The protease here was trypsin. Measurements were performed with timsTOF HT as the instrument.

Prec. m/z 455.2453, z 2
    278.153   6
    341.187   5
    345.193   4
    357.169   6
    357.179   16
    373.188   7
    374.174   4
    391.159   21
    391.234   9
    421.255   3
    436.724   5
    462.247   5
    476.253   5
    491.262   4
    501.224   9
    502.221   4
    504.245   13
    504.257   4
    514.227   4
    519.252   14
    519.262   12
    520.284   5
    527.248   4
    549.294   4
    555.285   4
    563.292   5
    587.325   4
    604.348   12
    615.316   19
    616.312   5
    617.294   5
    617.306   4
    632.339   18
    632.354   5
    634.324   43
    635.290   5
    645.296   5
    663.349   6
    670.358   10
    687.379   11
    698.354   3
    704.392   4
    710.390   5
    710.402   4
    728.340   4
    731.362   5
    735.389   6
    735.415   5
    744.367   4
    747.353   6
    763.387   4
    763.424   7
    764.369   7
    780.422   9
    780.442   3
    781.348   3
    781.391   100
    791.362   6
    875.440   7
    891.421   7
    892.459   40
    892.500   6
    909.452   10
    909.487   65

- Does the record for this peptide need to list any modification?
  No, nothing to report.

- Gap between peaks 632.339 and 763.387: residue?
  The spacing of 131.048 matches methionine (M), whose residue mass is 131.040.

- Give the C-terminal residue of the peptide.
  K = lysine.

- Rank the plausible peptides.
  KFNELMK (very strong)

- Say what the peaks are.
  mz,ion
278.153,y(2) +MK
391.234,y(3) +L
520.284,y(4) +E
634.324,y(5) +N
781.391,y(6) +F
519.252,b(4)
632.339,b(5) +L
763.387,b(6) +M
616.312,y(5)-H2O
617.294,y(5)-NH3
764.369,y(6)-NH3
373.188,b(3)-NH3
502.221,b(4)-NH3
615.316,b(5)-NH3
491.262,a(4)
604.348,a(5)
735.389,a(6)
909.487,parent
357.179,int NEL
374.174,int ELM
391.159,int FNE
504.245,int FNEL

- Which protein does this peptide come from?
  Tail-specific protease (D1632_02190, A0A3M7LF46), residues 635 to 641; the same sequence is also encoded elsewhere (other genes: 1).

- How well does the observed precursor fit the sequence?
  Against the calculated m/z of 455.2468, the error is -3.2 ppm.

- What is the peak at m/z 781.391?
  That's y(6) at m/z 781.391, in other words the last 6 residues (FNELMK), charge 1+.